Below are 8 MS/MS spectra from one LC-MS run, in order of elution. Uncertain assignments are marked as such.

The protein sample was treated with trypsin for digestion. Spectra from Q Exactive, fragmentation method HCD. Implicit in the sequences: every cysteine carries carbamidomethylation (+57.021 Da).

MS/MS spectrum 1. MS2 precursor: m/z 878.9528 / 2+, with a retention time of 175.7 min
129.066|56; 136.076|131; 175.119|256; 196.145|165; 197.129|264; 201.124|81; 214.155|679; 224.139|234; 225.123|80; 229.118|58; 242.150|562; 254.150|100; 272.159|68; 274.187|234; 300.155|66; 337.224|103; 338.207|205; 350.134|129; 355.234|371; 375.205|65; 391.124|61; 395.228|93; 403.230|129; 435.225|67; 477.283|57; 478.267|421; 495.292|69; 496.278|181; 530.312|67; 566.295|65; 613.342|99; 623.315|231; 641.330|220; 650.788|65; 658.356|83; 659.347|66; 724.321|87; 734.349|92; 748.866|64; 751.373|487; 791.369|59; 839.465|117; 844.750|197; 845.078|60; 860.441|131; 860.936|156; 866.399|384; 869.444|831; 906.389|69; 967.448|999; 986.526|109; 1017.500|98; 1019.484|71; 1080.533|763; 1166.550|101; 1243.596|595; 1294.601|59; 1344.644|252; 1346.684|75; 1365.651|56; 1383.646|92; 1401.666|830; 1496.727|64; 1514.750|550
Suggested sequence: QLLSTYLGEQGYEVR picked at isotope +1 [99%]
Modified residues: none
Bonds covered: 8 of 14
Precursor neutral mass: 1755.891 Da (M+1 peak)
Peaks accounted for:
129.066|56 "?"; 136.076|131 "Imm-Y"; 175.119|256 "y(1)"; 196.145|165 "?"; 197.129|264 "?"; 201.124|81 "internal LS"; 214.155|679 "a(2)"; 224.139|234 "b(2)-H2O"; 225.123|80 "b(2)-NH3"; 229.118|58 "internal EV"; 242.150|562 "b(2)"; 254.150|100 "?"; 272.159|68 "?"; 274.187|234 "y(2)"; 300.155|66 "internal LGE"; 337.224|103 "b(3)-H2O"; 338.207|205 "b(3)-NH3"; 350.134|129 "internal GYE"; 355.234|371 "b(3)"; 375.205|65 "?"; 391.124|61 "?"; 395.228|93 "?"; 403.230|129 "y(3)"; 435.225|67 "internal TYLG"; 477.283|57 "?"; 478.267|421 "?"; 495.292|69 "?"; 496.278|181 "?"; 530.312|67 "?"; 566.295|65 "y(4)"; 613.342|99 "?"; 623.315|231 "y(5)"; 641.330|220 "?"; 650.788|65 "?"; 658.356|83 "?"; 659.347|66 "?"; 724.321|87 "?"; 734.349|92 "y(6)-NH3"; 748.866|64 "y(13)-H2O²⁺"; 751.373|487 "y(6)"; 791.369|59 "?"; 839.465|117 "?"; 844.750|197 "?"; 845.078|60 "?"; 860.441|131 "?"; 860.936|156 "?"; 866.399|384 "?"; 869.444|831 "precursor-H2O²⁺"; 906.389|69 "?"; 967.448|999 "?"; 986.526|109 "?"; 1017.500|98 "?"; 1019.484|71 "?"; 1080.533|763 "?"; 1166.550|101 "?"; 1243.596|595 "?"; 1294.601|59 "?"; 1344.644|252 "?"; 1346.684|75 "?"; 1365.651|56 "?"; 1383.646|92 "y(12)-H2O"; 1401.666|830 "y(12)"; 1496.727|64 "y(13)-H2O"; 1514.750|550 "y(13)"

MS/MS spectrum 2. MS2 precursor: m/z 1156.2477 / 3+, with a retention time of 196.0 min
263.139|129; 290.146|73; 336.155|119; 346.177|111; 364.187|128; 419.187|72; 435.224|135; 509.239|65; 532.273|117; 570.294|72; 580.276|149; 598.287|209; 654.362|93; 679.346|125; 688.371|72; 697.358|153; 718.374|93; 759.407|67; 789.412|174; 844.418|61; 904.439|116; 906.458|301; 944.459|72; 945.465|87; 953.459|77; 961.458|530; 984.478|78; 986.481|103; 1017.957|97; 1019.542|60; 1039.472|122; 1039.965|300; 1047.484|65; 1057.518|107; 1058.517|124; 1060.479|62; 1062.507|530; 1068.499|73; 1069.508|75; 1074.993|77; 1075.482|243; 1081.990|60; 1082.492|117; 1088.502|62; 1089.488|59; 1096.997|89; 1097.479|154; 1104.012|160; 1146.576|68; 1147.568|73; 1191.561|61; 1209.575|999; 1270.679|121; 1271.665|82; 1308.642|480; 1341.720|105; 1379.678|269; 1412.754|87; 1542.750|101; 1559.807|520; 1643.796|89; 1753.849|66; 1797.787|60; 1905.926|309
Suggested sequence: MAACLRDMEIVLRYVTYAVFTGDASVLEDR picked at isotope +2 [90%]
Modified residues: only the fixed ones
Bonds covered: 14 of 29
Precursor neutral mass: 3465.721 Da (M+2 peak)
Peaks accounted for:
263.139|129 "internal YV"; 290.146|73 "y(2)"; 336.155|119 "internal TYA"; 346.177|111 "internal YVT-H2O"; 364.187|128 "internal YVT"; 419.187|72 "y(3)"; 435.224|135 "internal VTYA"; 509.239|65 "?"; 532.273|117 "y(4)"; 570.294|72 "?"; 580.276|149 "?"; 598.287|209 "?"; 654.362|93 "?"; 679.346|125 "?"; 688.371|72 "?"; 697.358|153 "?"; 718.374|93 "y(6)"; 759.407|67 "?"; 789.412|174 "y(7)"; 844.418|61 "?"; 904.439|116 "y(8)"; 906.458|301 "?"; 944.459|72 "y(17)-H2O²⁺"; 945.465|87 "?"; 953.459|77 "y(17)²⁺"; 961.458|530 "y(9)"; 984.478|78 "?"; 986.481|103 "?"; 1017.957|97 "?"; 1019.542|60 "?"; 1039.472|122 "?"; 1039.965|300 "?"; 1047.484|65 "?"; 1057.518|107 "?"; 1058.517|124 "?"; 1060.479|62 "?"; 1062.507|530 "y(10)"; 1068.499|73 "?"; 1069.508|75 "?"; 1074.993|77 "?"; 1075.482|243 "?"; 1081.990|60 "?"; 1082.492|117 "?"; 1088.502|62 "?"; 1089.488|59 "?"; 1096.997|89 "?"; 1097.479|154 "?"; 1104.012|160 "?"; 1146.576|68 "?"; 1147.568|73 "?"; 1191.561|61 "y(11)-H2O"; 1209.575|999 "y(11)"; 1270.679|121 "?"; 1271.665|82 "?"; 1308.642|480 "y(12)"; 1341.720|105 "?"; 1379.678|269 "y(13)"; 1412.754|87 "?"; 1542.750|101 "y(14)"; 1559.807|520 "?"; 1643.796|89 "y(15)"; 1753.849|66 "?"; 1797.787|60 "?"; 1905.926|309 "y(17)"

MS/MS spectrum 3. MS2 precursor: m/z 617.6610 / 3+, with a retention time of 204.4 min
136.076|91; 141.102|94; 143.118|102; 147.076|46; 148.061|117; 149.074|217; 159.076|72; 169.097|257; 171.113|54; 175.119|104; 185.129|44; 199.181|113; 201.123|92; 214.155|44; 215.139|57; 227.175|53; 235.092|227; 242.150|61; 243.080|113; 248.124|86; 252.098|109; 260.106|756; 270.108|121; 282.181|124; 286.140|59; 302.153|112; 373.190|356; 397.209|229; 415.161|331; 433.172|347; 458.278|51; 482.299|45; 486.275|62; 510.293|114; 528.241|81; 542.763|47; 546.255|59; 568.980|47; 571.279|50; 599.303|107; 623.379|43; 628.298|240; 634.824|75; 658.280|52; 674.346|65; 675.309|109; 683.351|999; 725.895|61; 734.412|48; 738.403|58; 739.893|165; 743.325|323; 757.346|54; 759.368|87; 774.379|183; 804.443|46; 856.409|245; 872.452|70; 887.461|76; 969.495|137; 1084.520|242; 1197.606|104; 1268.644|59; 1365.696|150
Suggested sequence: no reliable match
Precursor neutral mass: 1849.961 Da

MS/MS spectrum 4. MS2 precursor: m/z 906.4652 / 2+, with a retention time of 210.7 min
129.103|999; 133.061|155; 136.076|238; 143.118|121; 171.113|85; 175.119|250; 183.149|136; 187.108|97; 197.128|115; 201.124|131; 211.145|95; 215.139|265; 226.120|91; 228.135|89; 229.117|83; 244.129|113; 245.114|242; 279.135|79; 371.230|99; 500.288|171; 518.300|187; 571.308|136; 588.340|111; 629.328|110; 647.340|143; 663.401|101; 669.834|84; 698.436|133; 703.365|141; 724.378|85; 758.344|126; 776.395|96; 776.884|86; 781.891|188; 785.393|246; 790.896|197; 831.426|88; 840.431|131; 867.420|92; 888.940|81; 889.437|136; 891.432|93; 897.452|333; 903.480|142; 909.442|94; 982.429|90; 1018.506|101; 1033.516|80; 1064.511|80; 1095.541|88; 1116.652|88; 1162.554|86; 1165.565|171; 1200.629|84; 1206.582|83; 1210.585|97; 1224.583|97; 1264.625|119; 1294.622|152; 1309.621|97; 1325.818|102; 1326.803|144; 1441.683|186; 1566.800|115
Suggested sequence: none found
Precursor neutral mass: 1810.916 Da

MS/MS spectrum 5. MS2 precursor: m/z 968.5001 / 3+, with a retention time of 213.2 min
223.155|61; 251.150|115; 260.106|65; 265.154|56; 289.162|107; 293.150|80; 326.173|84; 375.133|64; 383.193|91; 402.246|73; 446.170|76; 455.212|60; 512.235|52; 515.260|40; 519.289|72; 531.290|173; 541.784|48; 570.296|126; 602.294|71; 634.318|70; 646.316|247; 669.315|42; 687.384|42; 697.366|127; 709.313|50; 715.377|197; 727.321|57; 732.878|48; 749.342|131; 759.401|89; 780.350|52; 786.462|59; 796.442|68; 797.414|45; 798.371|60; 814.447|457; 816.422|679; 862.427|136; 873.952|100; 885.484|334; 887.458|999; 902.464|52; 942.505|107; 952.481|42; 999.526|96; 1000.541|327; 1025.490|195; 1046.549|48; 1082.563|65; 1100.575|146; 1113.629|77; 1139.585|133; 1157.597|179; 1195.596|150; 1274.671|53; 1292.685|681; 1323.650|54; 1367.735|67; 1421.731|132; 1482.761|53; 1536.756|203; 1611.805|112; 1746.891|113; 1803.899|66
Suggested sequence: no reliable match
Precursor neutral mass: 2902.478 Da

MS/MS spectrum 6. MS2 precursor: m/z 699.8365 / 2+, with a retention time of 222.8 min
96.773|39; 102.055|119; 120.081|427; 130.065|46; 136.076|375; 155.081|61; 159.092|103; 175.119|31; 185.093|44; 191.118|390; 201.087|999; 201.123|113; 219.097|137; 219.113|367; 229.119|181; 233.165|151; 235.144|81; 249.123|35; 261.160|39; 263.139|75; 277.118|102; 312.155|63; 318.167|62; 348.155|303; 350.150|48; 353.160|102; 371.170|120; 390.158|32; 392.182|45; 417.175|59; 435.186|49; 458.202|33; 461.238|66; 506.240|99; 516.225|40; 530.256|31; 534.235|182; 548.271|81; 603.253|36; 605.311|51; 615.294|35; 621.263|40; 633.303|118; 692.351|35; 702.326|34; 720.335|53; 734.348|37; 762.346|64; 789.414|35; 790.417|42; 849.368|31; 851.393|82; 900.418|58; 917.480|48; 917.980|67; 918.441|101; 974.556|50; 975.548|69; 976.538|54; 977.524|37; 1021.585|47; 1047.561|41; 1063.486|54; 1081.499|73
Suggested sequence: AFELSPSWYVEA [99%]
Modified residues: none
Precursor error: +5.8 ppm
Bonds covered: 7 of 11
Precursor neutral mass: 1397.658 Da
Peaks accounted for:
96.773|39 "?"; 102.055|119 "Imm-E"; 120.081|427 "Imm-F"; 130.065|46 "?"; 136.076|375 "Imm-Y"; 155.081|61 "?"; 159.092|103 "Imm-W"; 175.119|31 "?"; 185.093|44 "internal SP"; 191.118|390 "a(2)"; 201.087|999 "y(2)-H2O"; 201.123|113 "internal LS"; 219.097|137 "y(2)"; 219.113|367 "b(2)"; 229.119|181 "internal VE"; 233.165|151 "?"; 235.144|81 "internal YV-CO"; 249.123|35 "internal FE-CO"; 261.160|39 "?"; 263.139|75 "internal YV"; 277.118|102 "internal FE"; 312.155|63 "?"; 318.167|62 "y(3)"; 348.155|303 "b(3)"; 350.150|48 "internal WY"; 353.160|102 "internal PSW-H2O"; 371.170|120 "internal PSW"; 390.158|32 "?"; 392.182|45 "internal YVE"; 417.175|59 "?"; 435.186|49 "?"; 458.202|33 "internal SPSW"; 461.238|66 "b(4)"; 506.240|99 "?"; 516.225|40 "?"; 530.256|31 "b(5)-H2O"; 534.235|182 "internal PSWY"; 548.271|81 "b(5)"; 603.253|36 "?"; 605.311|51 "?"; 615.294|35 "?"; 621.263|40 "?"; 633.303|118 "internal PSWYV"; 692.351|35 "?"; 702.326|34 "?"; 720.335|53 "?"; 734.348|37 "?"; 762.346|64 "internal PSWYVE"; 789.414|35 "?"; 790.417|42 "?"; 849.368|31 "?"; 851.393|82 "y(7)"; 900.418|58 "b(8)-H2O"; 917.480|48 "?"; 917.980|67 "?"; 918.441|101 "b(8)"; 974.556|50 "?"; 975.548|69 "?"; 976.538|54 "?"; 977.524|37 "?"; 1021.585|47 "?"; 1047.561|41 "?"; 1063.486|54 "b(9)-H2O"; 1081.499|73 "b(9)"

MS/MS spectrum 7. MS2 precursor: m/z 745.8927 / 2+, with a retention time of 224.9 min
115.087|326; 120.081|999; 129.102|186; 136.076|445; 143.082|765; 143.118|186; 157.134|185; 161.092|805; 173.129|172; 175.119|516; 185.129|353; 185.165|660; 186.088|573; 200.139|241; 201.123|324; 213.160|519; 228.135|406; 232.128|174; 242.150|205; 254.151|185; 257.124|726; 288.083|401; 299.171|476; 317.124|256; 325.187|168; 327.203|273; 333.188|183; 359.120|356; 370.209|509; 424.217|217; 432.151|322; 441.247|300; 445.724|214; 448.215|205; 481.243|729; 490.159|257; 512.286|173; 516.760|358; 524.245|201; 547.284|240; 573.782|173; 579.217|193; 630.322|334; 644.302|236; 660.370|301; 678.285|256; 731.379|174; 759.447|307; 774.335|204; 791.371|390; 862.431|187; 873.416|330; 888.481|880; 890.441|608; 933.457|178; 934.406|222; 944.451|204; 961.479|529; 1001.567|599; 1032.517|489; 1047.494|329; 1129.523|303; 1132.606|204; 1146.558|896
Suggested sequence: LVNW[Oxidation]DFVAANLAAA [40%]
Precursor neutral mass: 1489.771 Da
Peaks accounted for:
115.087|326 "?"; 120.081|999 "Imm-F"; 129.102|186 "?"; 136.076|445 "?"; 143.082|765 "y(2)-H2O"; 143.118|186 "?"; 157.134|185 "?"; 161.092|805 "y(2)"; 173.129|172 "?"; 175.119|516 "?"; 185.129|353 "?"; 185.165|660 "a(2)"; 186.088|573 "?"; 200.139|241 "?"; 201.123|324 "?"; 213.160|519 "b(2)"; 228.135|406 "?"; 232.128|174 "y(3)"; 242.150|205 "internal VAA"; 254.151|185 "?"; 257.124|726 "internal AAN"; 288.083|401 "?"; 299.171|476 "internal ANL"; 317.124|256 "?"; 325.187|168 "?"; 327.203|273 "b(3)"; 333.188|183 "?"; 359.120|356 "?"; 370.209|509 "internal AANL"; 424.217|217 "?"; 432.151|322 "internal NW[Oxidation]D"; 441.247|300 "?"; 445.724|214 "?"; 448.215|205 "?"; 481.243|729 "?"; 490.159|257 "?"; 512.286|173 "?"; 516.760|358 "?"; 524.245|201 "?"; 547.284|240 "?"; 573.782|173 "?"; 579.217|193 "internal NW[Oxidation]DF"; 630.322|334 "?"; 644.302|236 "b(5)"; 660.370|301 "?"; 678.285|256 "?"; 731.379|174 "?"; 759.447|307 "?"; 774.335|204 "?"; 791.371|390 "b(6)"; 862.431|187 "?"; 873.416|330 "b(7)-NH3"; 888.481|880 "?"; 890.441|608 "b(7)"; 933.457|178 "?"; 934.406|222 "?"; 944.451|204 "b(8)-NH3"; 961.479|529 "b(8)"; 1001.567|599 "?"; 1032.517|489 "b(9)"; 1047.494|329 "?"; 1129.523|303 "b(10)-NH3"; 1132.606|204 "?"; 1146.558|896 "b(10)"

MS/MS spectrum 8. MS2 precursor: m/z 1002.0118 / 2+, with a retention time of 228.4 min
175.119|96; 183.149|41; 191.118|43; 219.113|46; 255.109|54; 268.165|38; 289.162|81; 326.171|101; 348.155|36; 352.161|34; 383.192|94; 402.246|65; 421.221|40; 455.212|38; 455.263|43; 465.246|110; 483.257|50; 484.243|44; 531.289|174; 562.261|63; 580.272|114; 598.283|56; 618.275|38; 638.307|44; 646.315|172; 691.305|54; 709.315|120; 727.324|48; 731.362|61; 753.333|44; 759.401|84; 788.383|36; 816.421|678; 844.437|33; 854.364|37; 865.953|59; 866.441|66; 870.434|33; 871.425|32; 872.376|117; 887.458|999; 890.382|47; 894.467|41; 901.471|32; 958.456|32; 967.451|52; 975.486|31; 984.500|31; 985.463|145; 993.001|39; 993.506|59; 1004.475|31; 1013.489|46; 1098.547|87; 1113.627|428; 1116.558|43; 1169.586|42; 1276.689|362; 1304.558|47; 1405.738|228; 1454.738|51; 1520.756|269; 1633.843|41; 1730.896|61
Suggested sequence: GGTGPLDEYLIAGLDEINR [99%]
Modified residues: none
Precursor error: +4.1 ppm
Bonds covered: 15 of 18
Precursor neutral mass: 2002.009 Da
Peaks accounted for:
175.119|96 "y(1)"; 183.149|41 "?"; 191.118|43 "?"; 219.113|46 "?"; 255.109|54 "b(4)-H2O"; 268.165|38 "internal GPL"; 289.162|81 "y(2)"; 326.171|101 "internal PLD"; 348.155|36 "?"; 352.161|34 "b(5)-H2O"; 383.192|94 "internal GPLD"; 402.246|65 "y(3)"; 421.221|40 "?"; 455.212|38 "internal PLDE"; 455.263|43 "a(6)"; 465.246|110 "b(6)-H2O"; 483.257|50 "b(6)"; 484.243|44 "?"; 531.289|174 "y(4)"; 562.261|63 "?"; 580.272|114 "b(7)-H2O"; 598.283|56 "b(7)"; 618.275|38 "internal PLDEY"; 638.307|44 "?"; 646.315|172 "y(5)"; 691.305|54 "?"; 709.315|120 "b(8)-H2O"; 727.324|48 "b(8)"; 731.362|61 "internal PLDEYL"; 753.333|44 "?"; 759.401|84 "y(6)"; 788.383|36 "?"; 816.421|678 "y(7)"; 844.437|33 "?"; 854.364|37 "?"; 865.953|59 "y(15)²⁺"; 866.441|66 "?"; 870.434|33 "y(8)-NH3"; 871.425|32 "?"; 872.376|117 "b(9)-H2O"; 887.458|999 "y(8)"; 890.382|47 "b(9)"; 894.467|41 "y(16)²⁺"; 901.471|32 "?"; 958.456|32 "?"; 967.451|52 "?"; 975.486|31 "?"; 984.500|31 "?"; 985.463|145 "b(10)-H2O"; 993.001|39 "precursor-H2O²⁺"; 993.506|59 "precursor-H2O²⁺ M+1"; 1004.475|31 "?"; 1013.489|46 "?"; 1098.547|87 "b(11)-H2O"; 1113.627|428 "y(10)"; 1116.558|43 "b(11)"; 1169.586|42 "b(12)-H2O"; 1276.689|362 "y(11)"; 1304.558|47 "?"; 1405.738|228 "y(12)"; 1454.738|51 "?"; 1520.756|269 "y(13)"; 1633.843|41 "y(14)"; 1730.896|61 "y(15)"